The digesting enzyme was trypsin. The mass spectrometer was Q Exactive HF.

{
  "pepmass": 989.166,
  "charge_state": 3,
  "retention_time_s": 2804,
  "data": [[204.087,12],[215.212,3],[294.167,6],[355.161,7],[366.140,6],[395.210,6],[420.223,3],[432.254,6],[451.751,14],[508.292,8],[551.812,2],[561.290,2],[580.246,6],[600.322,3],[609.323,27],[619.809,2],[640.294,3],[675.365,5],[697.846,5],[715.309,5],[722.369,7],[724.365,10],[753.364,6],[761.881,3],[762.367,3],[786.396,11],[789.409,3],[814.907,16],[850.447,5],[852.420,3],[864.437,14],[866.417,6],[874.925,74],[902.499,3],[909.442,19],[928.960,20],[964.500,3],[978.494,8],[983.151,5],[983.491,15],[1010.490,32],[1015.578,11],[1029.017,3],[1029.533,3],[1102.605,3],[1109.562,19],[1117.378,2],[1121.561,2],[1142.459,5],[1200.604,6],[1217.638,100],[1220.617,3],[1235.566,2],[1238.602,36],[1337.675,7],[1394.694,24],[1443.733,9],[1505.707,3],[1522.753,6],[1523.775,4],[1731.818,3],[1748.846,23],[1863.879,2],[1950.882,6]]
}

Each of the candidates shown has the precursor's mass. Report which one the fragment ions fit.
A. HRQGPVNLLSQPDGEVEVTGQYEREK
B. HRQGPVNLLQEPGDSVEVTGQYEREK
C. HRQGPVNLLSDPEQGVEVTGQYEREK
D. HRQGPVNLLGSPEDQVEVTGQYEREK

C, HRQGPVNLLSDPEQGVEVTGQYEREK.

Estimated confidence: 99%
Ions assigned:
ion	m/z
b2	294.167
PEQ internal	355.161
b7^2+	395.210
y3	432.254
b8^2+	451.751
b9^2+	508.292
b10^2+	551.812
y4	561.290
b11-18^2+	600.322
b11^2+	609.323
y10^2+	619.809
PEQGVE internal	640.294
b6	675.365
y12^2+	697.846
b13^2+	722.369
y5	724.365
y13-17^2+	753.364
y13^2+	761.881
b14^2+	786.396
b7	789.409
b15^2+	814.907
y6	852.420
b16^2+	864.437
y15-17^2+	866.417
y15^2+	874.925
b8	902.499
y7	909.442
b17^2+	928.960
b18^2+	978.494
precursor-18^3+	983.151
precursor-17^3+	983.491
y8	1010.490
b9	1015.578
b19^2+	1029.017
b10	1102.605
y9	1109.562
b21^2+	1121.561
b11-17	1200.604
b11	1217.638
y10	1238.602
y11	1337.675
y12	1394.694
b13	1443.733
y13-17	1505.707
y13	1522.753
y15-17	1731.818
y15	1748.846
y16	1863.879
y17	1950.882